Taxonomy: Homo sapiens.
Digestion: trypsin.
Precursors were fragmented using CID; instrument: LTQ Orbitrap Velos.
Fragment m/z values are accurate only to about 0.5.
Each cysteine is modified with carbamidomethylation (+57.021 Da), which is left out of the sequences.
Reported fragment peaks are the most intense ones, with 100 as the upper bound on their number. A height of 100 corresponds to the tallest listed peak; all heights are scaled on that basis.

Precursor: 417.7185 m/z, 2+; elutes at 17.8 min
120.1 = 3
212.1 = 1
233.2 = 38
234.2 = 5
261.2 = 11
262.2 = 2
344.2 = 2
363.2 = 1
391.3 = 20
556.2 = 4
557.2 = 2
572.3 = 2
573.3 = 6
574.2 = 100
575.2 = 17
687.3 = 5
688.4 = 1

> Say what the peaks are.
y(2) +GK(+8) 212.1
y(5) +CTT 574.2
y(6) +I 687.3
b(2) +FI 261.2
y(5)-18 556.2
a(2) 233.2
y(5)+i 575.2
y(6)+i 688.4

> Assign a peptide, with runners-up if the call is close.
  FICTTGK(+8) (confidence 0.98)

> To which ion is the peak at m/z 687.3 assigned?
m/z: 687.3 | Ion: y(6) | Description: the last 6 residues (ICTTGK), charge 1+

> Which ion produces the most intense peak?
m/z 574.2 is due to y(5), that is, the last 5 residues (CTTGK), charge 1+.

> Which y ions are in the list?
y2, y5 and y6.

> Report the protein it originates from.
Green fluorescent protein (GFP, P42212, Aequorea victoria), residues 46 to 52.